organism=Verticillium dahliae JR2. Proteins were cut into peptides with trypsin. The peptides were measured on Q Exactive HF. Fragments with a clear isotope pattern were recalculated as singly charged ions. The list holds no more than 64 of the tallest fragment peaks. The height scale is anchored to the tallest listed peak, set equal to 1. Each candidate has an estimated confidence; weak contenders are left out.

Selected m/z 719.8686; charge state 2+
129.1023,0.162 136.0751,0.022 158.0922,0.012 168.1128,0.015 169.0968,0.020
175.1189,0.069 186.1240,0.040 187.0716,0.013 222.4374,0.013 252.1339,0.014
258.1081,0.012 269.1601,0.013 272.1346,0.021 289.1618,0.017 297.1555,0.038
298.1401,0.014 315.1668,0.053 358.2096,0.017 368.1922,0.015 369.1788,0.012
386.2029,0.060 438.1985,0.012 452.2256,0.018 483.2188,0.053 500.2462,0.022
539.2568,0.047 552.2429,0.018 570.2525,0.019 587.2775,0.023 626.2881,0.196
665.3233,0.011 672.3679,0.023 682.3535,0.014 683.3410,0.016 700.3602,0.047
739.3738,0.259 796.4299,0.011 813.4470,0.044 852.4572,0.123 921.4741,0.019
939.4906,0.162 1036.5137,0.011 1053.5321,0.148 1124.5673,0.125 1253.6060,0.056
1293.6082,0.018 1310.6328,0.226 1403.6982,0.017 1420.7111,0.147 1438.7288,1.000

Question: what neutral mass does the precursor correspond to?
Mass (neutral) 1437.723 Da, computed as (m/z − 1.00728) × 2.

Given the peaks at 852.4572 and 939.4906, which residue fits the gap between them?
The observed gap, 87.0334, agrees with the residue mass of serine (S), 87.0320.

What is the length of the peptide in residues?
A total of 13 residues.

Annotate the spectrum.
y1	175.1189
y2	289.1618
y3	452.2256
y4	539.2568
y5	626.2881
y6	739.3738
y7	852.4572
y8	939.4906
y9	1053.5321
y10	1124.5673
y11	1253.6060
y12	1310.6328
b2	186.1240
b3	315.1668
b4	386.2029
b5	500.2462
b6	587.2775
b7	700.3602
b8	813.4470
y1-NH3	158.0922
y2-NH3	272.1346
y8-H2O	921.4741
y9-NH3	1036.5137
y12-NH3	1293.6082
b2-H2O	168.1128
b2-NH3	169.0968
b3-H2O	297.1555
b3-NH3	298.1401
b4-H2O	368.1922
b4-NH3	369.1788
b5-NH3	483.2188
b6-NH3	570.2525
b7-H2O	682.3535
b7-NH3	683.3410
a4	358.2096
a7	672.3679
precursor	1438.7288
GE internal	187.0716
GEA internal	258.1081
imm Y	136.0751

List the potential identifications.
KGEANSIISSYNR (99%)

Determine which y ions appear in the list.
y1, y2, y3, y4, y5, y6, y7, y8, y9, y10, y11 and y12.

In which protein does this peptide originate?
Aconitate hydratase, mitochondrial (VDGE_02332, A0A444RLH1), residues 470 to 482; it is shared, with other genes numbering 1.

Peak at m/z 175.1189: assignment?
Peak m/z 175.1189 -> y1: the last residue (R), charge 1+.

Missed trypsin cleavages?
1 skipped, after K1.